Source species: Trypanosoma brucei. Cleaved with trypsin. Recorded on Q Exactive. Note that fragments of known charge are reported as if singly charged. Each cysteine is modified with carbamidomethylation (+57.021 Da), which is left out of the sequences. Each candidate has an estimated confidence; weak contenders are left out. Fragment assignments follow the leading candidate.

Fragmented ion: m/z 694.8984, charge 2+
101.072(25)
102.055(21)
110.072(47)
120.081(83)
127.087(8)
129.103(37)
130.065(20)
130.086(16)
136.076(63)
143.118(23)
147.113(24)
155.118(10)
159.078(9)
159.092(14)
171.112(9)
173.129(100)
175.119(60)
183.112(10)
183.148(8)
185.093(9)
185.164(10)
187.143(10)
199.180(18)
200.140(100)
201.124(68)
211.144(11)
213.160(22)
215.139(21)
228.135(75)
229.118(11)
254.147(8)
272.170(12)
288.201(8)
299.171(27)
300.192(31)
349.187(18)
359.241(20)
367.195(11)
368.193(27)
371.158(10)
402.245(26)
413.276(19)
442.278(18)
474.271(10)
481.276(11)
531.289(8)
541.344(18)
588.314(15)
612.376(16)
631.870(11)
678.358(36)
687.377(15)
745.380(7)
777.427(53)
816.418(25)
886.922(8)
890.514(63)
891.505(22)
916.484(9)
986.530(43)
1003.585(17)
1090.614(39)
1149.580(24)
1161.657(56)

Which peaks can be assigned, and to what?
y1 (175.119); y2 (288.201); y3 (359.241); y4 (474.271); y5 (531.289); y6 (678.358); y7 (777.427); y8 (890.514); y9 (1003.585); y10 (1090.614); y11 (1161.657); b2 (228.135); b3 (299.171); b6 (612.376); b4-H2O (368.193); b5-H2O (481.276); a2 (200.140); int AS (159.078); int SI-CO (173.129); int SI-H2O (183.112); int IV-CO (185.164); int SI (201.124); int IV (213.160); int SIIV (413.276); Imm-F (120.081)

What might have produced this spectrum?
NIASIIVFGDALR, 99%

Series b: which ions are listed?
b2, b3 and b6.

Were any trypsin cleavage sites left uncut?
No missed sites.

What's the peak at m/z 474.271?
m/z: 474.271 | Ion: y4 | Description: the last 4 residues (DALR), charge 1+

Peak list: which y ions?
y1, y2, y3, y4, y5, y6, y7, y8, y9, y10 and y11.